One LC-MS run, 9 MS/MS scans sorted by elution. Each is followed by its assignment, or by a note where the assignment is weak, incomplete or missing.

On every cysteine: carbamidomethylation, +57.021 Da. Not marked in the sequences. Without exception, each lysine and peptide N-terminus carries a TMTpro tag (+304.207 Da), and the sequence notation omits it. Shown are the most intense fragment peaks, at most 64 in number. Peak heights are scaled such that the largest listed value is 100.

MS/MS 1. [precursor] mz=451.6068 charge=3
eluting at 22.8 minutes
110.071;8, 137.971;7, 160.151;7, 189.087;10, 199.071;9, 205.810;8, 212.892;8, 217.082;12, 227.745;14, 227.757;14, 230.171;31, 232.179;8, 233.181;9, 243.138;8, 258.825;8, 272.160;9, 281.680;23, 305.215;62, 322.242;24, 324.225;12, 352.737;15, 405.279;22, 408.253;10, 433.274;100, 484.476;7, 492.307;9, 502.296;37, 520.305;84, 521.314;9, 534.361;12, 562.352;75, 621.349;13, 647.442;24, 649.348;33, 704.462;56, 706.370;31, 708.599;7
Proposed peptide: QSEGLT[-18.0106]K
ID confidence: 90%
Lower-ranked matches: none found
Modified residues: dehydration on T6
Mass error: +2.1 ppm
Bond coverage: 5 of 6
Precursor neutral mass: 1351.799 Da
Identified fragments:
433.274 b1
520.305 b2
305.215 tag ion
704.462 y4
502.296 b2-18
649.348 b3
706.370 b4
647.442 y3
405.279 a1
352.737 y4^2
621.349 a3
217.082 internal SE
324.225 y3^2
534.361 y2
408.253 y5-18^2
189.087 internal SE-28
492.307 a2
199.071 internal SE-18

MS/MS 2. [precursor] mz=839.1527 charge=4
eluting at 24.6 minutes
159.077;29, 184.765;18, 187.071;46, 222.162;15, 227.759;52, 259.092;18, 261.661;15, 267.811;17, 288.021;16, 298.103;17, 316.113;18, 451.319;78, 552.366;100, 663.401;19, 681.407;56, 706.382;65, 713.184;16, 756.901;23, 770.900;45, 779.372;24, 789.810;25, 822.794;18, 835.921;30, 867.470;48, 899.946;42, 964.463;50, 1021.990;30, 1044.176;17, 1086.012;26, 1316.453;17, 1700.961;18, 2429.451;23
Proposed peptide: EESEEAKEEEEGGEGEEGEETK at M+1
ID confidence: 90%
Lower-ranked matches: none found
Modified residues: only the fixed ones
Bond coverage: 10 of 21
Precursor neutral mass: 3352.582 Da (M+1 peak)
Identified fragments:
552.366 y2
451.319 y1
706.382 b7^2
681.407 y3
964.463 b11^2
867.470 y5
187.071 internal EG
770.900 b8^2
899.946 b10^2
159.077 internal EG-28
1086.012 b14^2
779.372 b4
663.401 y3-18
259.092 internal EE
316.113 internal EEG
298.103 internal EEG-18

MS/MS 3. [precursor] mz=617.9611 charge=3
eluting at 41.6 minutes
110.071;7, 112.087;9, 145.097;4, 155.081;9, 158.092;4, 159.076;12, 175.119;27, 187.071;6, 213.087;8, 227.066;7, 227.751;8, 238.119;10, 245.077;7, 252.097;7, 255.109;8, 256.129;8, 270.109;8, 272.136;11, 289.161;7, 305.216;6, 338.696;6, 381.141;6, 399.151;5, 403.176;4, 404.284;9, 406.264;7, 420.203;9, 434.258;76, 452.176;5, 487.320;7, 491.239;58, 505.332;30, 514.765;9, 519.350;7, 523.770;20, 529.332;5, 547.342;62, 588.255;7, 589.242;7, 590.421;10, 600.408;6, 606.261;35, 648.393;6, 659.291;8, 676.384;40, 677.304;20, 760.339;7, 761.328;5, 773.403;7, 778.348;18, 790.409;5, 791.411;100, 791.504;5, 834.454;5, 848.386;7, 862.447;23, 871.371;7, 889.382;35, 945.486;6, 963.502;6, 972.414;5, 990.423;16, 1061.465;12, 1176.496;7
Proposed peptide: ELEDATE[-18.0106]TADAMNR
ID confidence: 85%
Lower-ranked matches: none found
Modified residues: dehydration on E7
Mass error: -1.4 ppm
Bond coverage: 13 of 13
Precursor neutral mass: 1850.861 Da
Identified fragments:
791.411 b4
434.258 b1
547.342 b2
491.239 y4
676.384 b3
889.382 y8
606.261 y5
175.119 y1
862.447 b5
677.304 y6
778.348 y7
990.423 y9
159.076 internal DA-28
1061.465 y10
272.136 y2-17
420.203 y3
112.087 Imm-R-17
213.087 internal TE[-18.0106]
659.291 y6-18
588.255 y5-18
589.242 y5-17
289.161 y2
406.264 a1
519.350 a2
227.066 internal ED-18
245.077 internal ED
760.339 y7-18
871.371 y8-18
773.403 b4-18
1176.496 y11
945.486 b6-18
187.071 internal DA
305.216 tag ion
648.393 a3
963.502 b6
399.151 internal DATE[-18.0106]
761.328 y7-17
834.454 a5
529.332 b2-18
972.414 y9-18
403.176 y3-17
158.092 y1-17

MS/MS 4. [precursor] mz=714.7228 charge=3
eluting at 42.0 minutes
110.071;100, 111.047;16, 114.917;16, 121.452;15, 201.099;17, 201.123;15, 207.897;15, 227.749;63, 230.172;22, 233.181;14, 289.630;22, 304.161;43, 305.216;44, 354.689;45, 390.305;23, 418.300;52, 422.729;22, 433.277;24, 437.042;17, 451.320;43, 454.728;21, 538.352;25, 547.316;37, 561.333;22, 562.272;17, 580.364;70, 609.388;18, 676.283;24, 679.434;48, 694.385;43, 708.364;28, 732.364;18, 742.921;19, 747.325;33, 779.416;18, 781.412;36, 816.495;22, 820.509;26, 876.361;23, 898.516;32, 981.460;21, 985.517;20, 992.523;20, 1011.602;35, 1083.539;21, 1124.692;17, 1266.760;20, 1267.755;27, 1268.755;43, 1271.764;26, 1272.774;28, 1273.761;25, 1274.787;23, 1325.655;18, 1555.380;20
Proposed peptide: QNFSSQSLEHVEK at M+1
ID confidence: 99%
Lower-ranked matches: none found
Modified residues: only the fixed ones
Bond coverage: 9 of 12
Precursor neutral mass: 2141.147 Da (M+1 peak)
Identified fragments:
110.071 Imm-H
580.364 y2
679.434 y3
305.216 tag ion
451.320 y1
694.385 b3
547.316 b2
781.412 b4
433.277 b1
816.495 y4
1083.539 b7
1325.655 b9

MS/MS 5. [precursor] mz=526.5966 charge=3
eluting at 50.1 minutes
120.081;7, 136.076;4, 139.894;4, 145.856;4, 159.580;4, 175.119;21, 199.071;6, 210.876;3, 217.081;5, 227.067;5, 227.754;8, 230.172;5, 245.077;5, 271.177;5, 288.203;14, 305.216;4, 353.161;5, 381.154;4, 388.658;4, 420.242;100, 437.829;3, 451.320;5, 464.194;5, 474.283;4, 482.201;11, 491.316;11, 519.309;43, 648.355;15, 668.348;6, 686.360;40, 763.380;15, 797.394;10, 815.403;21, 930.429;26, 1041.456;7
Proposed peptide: DVEDEET[-18.0106]WIR
ID confidence: 65%
Lower-ranked matches: DVEDEE[-18.0106]TWIR, probability 25%
Same sequence; the site is what is uncertain.
Precursor neutral mass: 1576.768 Da
Identified fragments (first sequence):
420.242 b1
519.309 b2
686.360 y5
930.429 y7
815.403 y6
175.119 y1
763.380 b4
648.355 b3
288.203 y2
491.316 a2
797.394 y6-18
1041.456 y8-18
668.348 y5-18
217.081 internal ED-28
245.077 internal ED
271.177 y2-17
227.067 internal ED-18
474.283 y3
305.216 tag ion

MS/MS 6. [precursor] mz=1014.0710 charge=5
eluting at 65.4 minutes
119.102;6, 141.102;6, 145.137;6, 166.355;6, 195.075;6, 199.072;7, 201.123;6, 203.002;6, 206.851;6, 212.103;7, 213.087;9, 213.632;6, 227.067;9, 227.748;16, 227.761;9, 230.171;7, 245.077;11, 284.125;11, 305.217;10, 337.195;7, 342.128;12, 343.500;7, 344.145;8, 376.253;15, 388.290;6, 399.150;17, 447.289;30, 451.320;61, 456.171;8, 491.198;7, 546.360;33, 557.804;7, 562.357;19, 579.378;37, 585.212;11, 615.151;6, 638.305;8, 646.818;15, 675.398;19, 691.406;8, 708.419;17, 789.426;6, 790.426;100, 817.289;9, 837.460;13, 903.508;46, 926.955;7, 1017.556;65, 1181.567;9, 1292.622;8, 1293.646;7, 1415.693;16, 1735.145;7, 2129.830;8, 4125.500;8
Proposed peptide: AAVEDINPADDPNNQGEDEFEEAEQVREEN[+0.9840]LPDENEEQK at M+1
ID confidence: 35%
Lower-ranked matches: AAVEDINPADDPNNQGEDEFEEAEQVREENLPDENEEQK at M+2, probability 30%; AAVEDINPADDPNNQGEDEFEEAEQ[+0.9840]VREENLPDENEEQK at M+1, probability 10%
Deamidation and a 13C precursor both add about 1 Da.
Precursor neutral mass: 5065.319 Da (M+1 peak)
Identified fragments (first sequence):
790.426 b5
1017.556 b7
451.320 y1
903.508 b6
579.378 y2
546.360 b3
447.289 b2
675.398 b4
562.357 y2-17
399.150 internal PADD
708.419 y3
1415.693 b11
646.818 y8^2
376.253 b1
837.460 y4
342.128 internal PDE
245.077 internal ED
585.212 internal PDENE
284.125 internal PAD
305.217 tag ion
227.067 internal ED-18
213.087 internal DP
1181.567 y17^2
344.145 internal VED
638.305 y8-17^2
1292.622 y8
456.171 internal PDEN
212.103 internal NP

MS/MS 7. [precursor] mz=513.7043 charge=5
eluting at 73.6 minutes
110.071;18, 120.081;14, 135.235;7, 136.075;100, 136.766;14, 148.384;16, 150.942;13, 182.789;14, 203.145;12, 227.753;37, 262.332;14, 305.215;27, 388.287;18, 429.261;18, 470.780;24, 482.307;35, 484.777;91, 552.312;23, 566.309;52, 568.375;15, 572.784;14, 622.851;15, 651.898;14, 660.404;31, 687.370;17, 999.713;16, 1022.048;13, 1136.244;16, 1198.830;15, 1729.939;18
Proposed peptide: VLHGEQYLELYKPLPR at M+1
ID confidence: 85%
Lower-ranked matches: none found
Modified residues: only the fixed ones
Bond coverage: 5 of 15
Precursor neutral mass: 2563.485 Da (M+1 peak)
Identified fragments:
136.075 Imm-Y
484.777 b6^2
566.309 b7^2
482.307 y4
660.404 y8^2
305.215 tag ion
110.071 Imm-H
687.370 b9^2
622.851 b8^2

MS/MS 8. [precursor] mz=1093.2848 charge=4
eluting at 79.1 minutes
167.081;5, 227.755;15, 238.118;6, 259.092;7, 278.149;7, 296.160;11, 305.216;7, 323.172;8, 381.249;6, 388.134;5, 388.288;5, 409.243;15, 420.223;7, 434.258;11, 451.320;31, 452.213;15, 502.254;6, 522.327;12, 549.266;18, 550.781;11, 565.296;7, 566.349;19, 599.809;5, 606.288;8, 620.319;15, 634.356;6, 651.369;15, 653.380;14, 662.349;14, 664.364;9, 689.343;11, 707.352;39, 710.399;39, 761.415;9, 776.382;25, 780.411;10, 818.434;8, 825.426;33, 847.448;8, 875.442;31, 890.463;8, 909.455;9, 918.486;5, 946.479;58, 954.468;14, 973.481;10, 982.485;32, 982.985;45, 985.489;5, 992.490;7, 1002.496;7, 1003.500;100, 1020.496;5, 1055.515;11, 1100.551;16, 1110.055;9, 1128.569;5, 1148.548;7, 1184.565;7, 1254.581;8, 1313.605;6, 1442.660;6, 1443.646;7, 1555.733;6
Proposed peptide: EGESPAAGPPPQELVEEEPSAPPTLLEEETEDGSDK at M+1
ID confidence: 98%
Lower-ranked matches: none found
Modified residues: only the fixed ones
Bond coverage: 20 of 35
Precursor neutral mass: 4369.110 Da (M+1 peak)
Identified fragments:
1003.500 b8
946.479 b7
982.985 y15^2+i
710.399 y4
707.352 b4
825.426 y5
982.485 y15^2
875.442 b6
451.320 y1
566.349 y2
549.266 internal PPPQE
1100.551 b9
409.243 internal PPTL
651.369 internal PPTLLE
452.213 internal PPQE
620.319 b3
653.380 y3
954.468 y6
662.349 internal PPPQEL
522.327 internal PPTLL
1055.515 y7
434.258 b1
689.343 b4-18
296.160 internal PPT
973.481 y15-18^2
1110.055 y18^2
664.364 internal PPQELV
847.448 a6
323.172 internal PPQ
565.296 internal PPQEL
259.092 internal EE
1184.565 y8
278.149 internal PPT-18
420.223 internal PPPQ
305.216 tag ion
1442.660 y10
1555.733 y11
1313.605 y9
388.134 internal EEE
985.489 b8-18
918.486 a7

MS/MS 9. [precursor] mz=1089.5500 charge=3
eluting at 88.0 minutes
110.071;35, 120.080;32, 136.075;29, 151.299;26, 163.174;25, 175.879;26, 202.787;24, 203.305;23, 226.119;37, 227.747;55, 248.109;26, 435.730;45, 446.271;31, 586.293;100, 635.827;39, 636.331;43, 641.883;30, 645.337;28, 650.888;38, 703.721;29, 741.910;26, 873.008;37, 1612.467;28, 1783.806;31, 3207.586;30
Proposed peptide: GHSHFVSDVVISSDGQFALSGSWDGTLR at M+1
ID confidence: 60%
Lower-ranked matches: none found
Precursor neutral mass: 3265.628 Da (M+1 peak)
Identified fragments:
586.293 b8^2
435.730 b5^2
636.331 b9^2+i
635.827 b9^2
110.071 Imm-H
120.080 Imm-F
446.271 y4
1783.806 y17
741.910 b11^2

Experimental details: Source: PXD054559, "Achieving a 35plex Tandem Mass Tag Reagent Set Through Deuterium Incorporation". The sample analysed here came from Homo sapiens. Sample details: material: cells. The protease used was trypsin. The peptide ions were fragmented by HCD.